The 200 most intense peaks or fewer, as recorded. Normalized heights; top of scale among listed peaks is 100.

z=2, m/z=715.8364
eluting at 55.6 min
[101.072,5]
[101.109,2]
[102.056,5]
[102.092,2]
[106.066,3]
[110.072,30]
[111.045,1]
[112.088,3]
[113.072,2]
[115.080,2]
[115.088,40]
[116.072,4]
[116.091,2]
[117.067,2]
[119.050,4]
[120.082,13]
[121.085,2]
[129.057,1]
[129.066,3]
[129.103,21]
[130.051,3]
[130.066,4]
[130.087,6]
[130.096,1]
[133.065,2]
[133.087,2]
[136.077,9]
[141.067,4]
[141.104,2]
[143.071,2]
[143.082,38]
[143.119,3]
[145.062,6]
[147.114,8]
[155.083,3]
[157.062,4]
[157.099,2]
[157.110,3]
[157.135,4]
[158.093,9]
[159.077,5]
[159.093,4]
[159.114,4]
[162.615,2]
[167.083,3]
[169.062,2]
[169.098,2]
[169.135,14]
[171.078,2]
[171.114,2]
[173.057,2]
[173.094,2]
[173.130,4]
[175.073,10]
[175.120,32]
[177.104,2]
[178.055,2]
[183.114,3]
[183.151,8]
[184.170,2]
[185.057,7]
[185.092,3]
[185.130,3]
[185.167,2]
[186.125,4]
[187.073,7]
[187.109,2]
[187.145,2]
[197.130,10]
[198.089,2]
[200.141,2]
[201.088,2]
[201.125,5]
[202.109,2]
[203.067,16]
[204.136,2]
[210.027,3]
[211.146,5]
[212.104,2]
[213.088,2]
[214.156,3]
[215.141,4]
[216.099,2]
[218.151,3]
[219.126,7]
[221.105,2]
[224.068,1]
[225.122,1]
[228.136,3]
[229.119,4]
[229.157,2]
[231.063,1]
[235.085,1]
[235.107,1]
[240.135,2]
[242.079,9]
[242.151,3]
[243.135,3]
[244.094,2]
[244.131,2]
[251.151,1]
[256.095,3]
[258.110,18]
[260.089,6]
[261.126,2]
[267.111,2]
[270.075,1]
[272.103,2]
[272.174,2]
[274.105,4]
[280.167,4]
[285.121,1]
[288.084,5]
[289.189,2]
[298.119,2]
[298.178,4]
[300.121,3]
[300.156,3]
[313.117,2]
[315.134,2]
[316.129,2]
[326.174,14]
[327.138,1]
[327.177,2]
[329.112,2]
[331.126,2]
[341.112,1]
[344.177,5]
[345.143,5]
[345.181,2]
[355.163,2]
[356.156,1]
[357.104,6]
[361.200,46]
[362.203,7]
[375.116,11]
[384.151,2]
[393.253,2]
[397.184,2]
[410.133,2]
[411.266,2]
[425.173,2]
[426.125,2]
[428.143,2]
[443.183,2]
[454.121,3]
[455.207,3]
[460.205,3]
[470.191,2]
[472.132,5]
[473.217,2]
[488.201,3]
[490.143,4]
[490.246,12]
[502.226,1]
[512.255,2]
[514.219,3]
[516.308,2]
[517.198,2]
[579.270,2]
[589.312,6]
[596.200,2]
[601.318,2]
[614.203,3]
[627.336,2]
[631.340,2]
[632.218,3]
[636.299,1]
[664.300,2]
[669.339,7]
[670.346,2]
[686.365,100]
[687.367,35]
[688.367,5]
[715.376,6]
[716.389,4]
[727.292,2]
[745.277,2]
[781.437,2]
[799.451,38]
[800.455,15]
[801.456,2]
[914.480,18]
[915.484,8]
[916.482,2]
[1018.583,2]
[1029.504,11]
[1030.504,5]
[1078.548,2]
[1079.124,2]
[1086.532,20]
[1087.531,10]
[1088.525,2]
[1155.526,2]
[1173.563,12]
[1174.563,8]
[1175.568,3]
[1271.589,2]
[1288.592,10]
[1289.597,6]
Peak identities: y1 +R = 175.120; y2 +W = 361.200; y3 +E = 490.246; y4 +V = 589.312; y5 +P = 686.365; y6 +L = 799.451; y7 +D = 914.480; y8 +D = 1029.504; y9 +G = 1086.532; y10 +S = 1173.563; y11 +D = 1288.592; b2 +AA = 143.082; b3 +D = 258.110; b4 +S = 345.143; b6 +GD = 517.198; b7 +D = 632.218; y1-H2O = 157.110; y1-NH3 = 158.093; y2-NH3 = 344.177; y3-NH3 = 473.217; y5-NH3 = 669.339; y6-H2O = 781.437; b5-H2O = 384.151; b7-H2O = 614.203; b8-H2O = 727.292; a2 = 115.088; int. SG-CO = 117.067; int. SG = 145.062; int. AD-CO = 159.077; int. PV-CO = 169.135; int. GD = 173.057; int. DS-CO = 175.073; int. LP-CO = 183.151; int. DS-H2O = 185.057; int. AD = 187.073; int. PV = 197.130; int. DL-CO = 201.125; int. DS = 203.067; int. LP = 211.146; int. DL = 229.119; int. DD = 231.063; int. DSG-H2O = 242.079; int. ADS-H2O = 256.095; int. DSG = 260.089; int. ADS = 274.105; int. GDD = 288.084; int. EW-H2O = 298.119; int. EW = 316.129; int. DLP = 326.174; int. ADSG = 331.126; int. DSGD = 375.116; int. PVEW = 512.255; immonium E = 102.056; immonium R-NH3 = 112.088; immonium W = 159.093; a2 13C = 116.091; int. DLP 13C = 327.177; y2-NH3 13C = 345.181; y2 13C = 362.203; y5-NH3 13C = 670.346; y5 13C = 687.367; y5 13C2 = 688.367; y6 13C = 800.455; y6 13C2 = 801.456; y7 13C = 915.484; y7 13C2 = 916.482; y8 13C = 1030.504; y9 13C = 1087.531; y9 13C2 = 1088.525; y10 13C = 1174.563; y10 13C2 = 1175.568; y11 13C = 1289.597
Ranked matches: {"AADSGDDLPVEWR": "high, 99%"}
Modified residues: none
Molecular formula: C61H91N17O23
Error: +7.6 ppm
Share of listed intensity explained: 66%
Cleavages seen: 11 of 12

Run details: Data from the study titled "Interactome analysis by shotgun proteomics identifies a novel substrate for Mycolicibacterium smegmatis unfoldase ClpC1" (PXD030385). Taxon: Mycolicibacterium smegmatis MC2 155. The sample: strain: MC2155; treatment: anti-FLAG co-immunoprecipitation. The sample was digested using trypsin. Measurements were performed with Q Exactive as the instrument.